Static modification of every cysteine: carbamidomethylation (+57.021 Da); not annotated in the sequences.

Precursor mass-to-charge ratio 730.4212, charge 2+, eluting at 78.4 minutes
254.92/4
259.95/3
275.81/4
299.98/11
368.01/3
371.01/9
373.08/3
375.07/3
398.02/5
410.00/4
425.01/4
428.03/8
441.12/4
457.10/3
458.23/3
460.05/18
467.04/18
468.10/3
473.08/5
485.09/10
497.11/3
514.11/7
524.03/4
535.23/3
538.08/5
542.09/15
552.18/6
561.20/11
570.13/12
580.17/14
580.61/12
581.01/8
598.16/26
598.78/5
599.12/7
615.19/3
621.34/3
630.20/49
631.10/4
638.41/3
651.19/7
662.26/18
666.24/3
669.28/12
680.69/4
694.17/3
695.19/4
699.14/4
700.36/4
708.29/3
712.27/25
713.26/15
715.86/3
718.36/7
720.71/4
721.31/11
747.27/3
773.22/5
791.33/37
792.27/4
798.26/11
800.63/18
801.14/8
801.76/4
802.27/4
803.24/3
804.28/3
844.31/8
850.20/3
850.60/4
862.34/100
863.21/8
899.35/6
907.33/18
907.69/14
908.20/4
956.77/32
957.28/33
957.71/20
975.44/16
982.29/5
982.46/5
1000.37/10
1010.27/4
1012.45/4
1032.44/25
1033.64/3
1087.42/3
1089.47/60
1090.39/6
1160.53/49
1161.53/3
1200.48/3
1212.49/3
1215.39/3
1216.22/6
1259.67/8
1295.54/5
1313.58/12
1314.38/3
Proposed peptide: SLVAGGIAETTSLLK (almost certain, 99%)
Explained intensity: 60%
Bonds covered: 13 of 14
Order not shown by the fragments: S1-L2
Peak labels:
ion	m/z
y8	862.34
y11	1089.47
y13 2+	630.20
y12	1160.53
y7	791.33
b7	598.16
y10	1032.44
y6	662.26
b6-H2O	467.04
y4	460.05
y9	975.44
b7-H2O	580.17
b14	1313.58
b8	669.28
y12 2+	580.61
precursor-H2O 2+	721.31
y5	561.20
b3	299.98
b9	798.26
b11	1000.37
b6	485.09
b4	371.01
y13	1259.67
y8 iso1	863.21
y8-H2O	844.31
b5	428.03
b8-H2O	651.19
b10	899.35
y11 iso1	1090.39
b14-H2O	1295.54
b11-H2O	982.46
y7-H2O	773.22
y7 iso1	792.27
y3	373.08
b13	1200.48
y12 iso1	1161.53
a6	457.10
b6-H2O iso1	468.10
b12	1087.42

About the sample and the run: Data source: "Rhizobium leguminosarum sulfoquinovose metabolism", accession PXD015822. Sample: Rhizobium cf. leguminosarum. Experimental condition: material: whole cell lysate; treatment: sulfoquinovose. Proteins were subjected to digestion with trypsin. Instrument: LTQ Orbitrap Elite (fragmentation by CID). MS2 resolution: low (0.5 m/z tolerance).